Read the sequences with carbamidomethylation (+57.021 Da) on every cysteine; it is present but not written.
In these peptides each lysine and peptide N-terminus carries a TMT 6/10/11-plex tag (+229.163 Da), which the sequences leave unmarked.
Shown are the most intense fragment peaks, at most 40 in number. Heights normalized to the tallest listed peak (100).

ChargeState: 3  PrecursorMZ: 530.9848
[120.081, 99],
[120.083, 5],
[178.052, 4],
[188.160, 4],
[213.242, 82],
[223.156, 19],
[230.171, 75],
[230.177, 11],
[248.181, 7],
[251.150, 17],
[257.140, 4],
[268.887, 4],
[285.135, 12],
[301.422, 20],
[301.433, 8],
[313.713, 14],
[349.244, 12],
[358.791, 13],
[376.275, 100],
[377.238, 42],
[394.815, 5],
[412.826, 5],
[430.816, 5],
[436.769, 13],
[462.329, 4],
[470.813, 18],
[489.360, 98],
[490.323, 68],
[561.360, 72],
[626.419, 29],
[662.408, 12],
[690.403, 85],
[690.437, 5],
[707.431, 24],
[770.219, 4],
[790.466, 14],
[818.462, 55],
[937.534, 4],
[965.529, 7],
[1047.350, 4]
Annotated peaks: 376.275 [y1], 489.360 [y2], 626.419 [y3], 313.713 [y3²⁺], 377.238 [b1], 490.323 [b2], 561.360 [b3], 690.403 [b4], 818.462 [b5], 965.529 [b6], 349.244 [a1], 462.329 [a2], 662.408 [a4], 790.466 [a5], 937.534 [a6], 223.156 [HL-CO internal], 251.150 [HL internal], 257.140 [FH-CO internal], 285.135 [FH internal], 120.081 [Imm-F], 230.171 [tag ion]
Leading candidate: FLAEQFHLK
Estimated confidence: confident, 99%
Other possibilities: -
Mods: only the fixed ones
Formula: C71[13C]8H121N15[15N]2O17
Mass error: -0.6 ppm
Share of listed intensity explained: 78%
Backbone bonds with an ion: 8 of 8
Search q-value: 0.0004
Protein: TBC1 domain family member 1 (Tbc1d1, Q60949)
Organism: Mus musculus
Neutral mass: 1589.933 Da
Order not shown by the fragments: none

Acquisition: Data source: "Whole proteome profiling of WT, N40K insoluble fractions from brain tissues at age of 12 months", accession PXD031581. The sample is from Mus musculus. Experimental condition: run type: fraction series; material: hippocampus; time: 12 months of age; extract: RIPA-insoluble fraction (8 M urea, 2% SDS); tmt mix: wild type and N40K transgenic; fraction: 34. The proteins were cleaved with trypsin. The peptide ions were fragmented by HCD; the mass spectrometer was Q Exactive HF.